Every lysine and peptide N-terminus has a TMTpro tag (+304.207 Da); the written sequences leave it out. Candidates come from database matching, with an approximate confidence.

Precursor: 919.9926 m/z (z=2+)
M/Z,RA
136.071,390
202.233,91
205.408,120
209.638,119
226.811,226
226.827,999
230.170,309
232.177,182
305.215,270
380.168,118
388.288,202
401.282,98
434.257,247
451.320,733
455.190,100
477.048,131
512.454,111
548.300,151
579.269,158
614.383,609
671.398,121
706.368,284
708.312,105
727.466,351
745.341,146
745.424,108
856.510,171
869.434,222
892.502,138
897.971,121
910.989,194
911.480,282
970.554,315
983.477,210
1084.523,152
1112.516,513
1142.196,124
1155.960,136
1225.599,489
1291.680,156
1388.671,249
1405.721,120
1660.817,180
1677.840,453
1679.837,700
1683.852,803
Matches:
* ENGTYNEIYK, firm, 99%
Modifications: only the fixed ones
Elemental formula: C70[13C]14H129N15[15N]4O26
Calculated monoisotopic mass: 1837.9707 Da
Mass error: -0.0 ppm
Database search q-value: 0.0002
Peak annotations:
451.320 y1
614.383 y2
1112.516 b7
1225.599 b8
727.466 y3
970.554 y5
706.368 b4
911.480 precursor-NH3²⁺
305.215 whole tag
1388.671 b9
434.257 b1
869.434 b5
983.477 b6
910.989 precursor-H2O²⁺
856.510 y4
1291.680 y8
1084.523 a7
548.300 b2
1405.721 y9

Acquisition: Digested with trypsin. The instrument used was Orbitrap Fusion Lumos.